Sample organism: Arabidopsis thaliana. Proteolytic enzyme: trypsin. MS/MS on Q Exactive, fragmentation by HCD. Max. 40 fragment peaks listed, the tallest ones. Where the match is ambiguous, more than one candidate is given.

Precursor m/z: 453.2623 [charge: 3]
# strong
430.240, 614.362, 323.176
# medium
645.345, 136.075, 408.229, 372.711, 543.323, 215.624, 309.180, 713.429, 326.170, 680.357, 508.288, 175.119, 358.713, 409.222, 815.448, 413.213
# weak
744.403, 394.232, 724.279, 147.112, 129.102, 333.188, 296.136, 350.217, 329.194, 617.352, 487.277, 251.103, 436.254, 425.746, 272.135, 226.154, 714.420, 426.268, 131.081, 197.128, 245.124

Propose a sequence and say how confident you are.
TGHLVHVAIPASR, probability 99%

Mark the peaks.
131.081 = a2, 175.119 = y1, 215.624 = y4 2+, 245.124 = y2-NH3, 296.136 = b3, 323.176 = b6 2+, 333.188 = y3, 350.217 = internal-HLV, 372.711 = b7 2+, 408.229 = b8 2+, 409.222 = b4, 413.213 = y4-NH3, 425.746 = y8 2+, 430.240 = y4, 487.277 = internal-HLVH, 508.288 = b5, 543.323 = y5, 614.362 = y6, 617.352 = a6, 645.345 = b6, 713.429 = y7, 815.448 = b8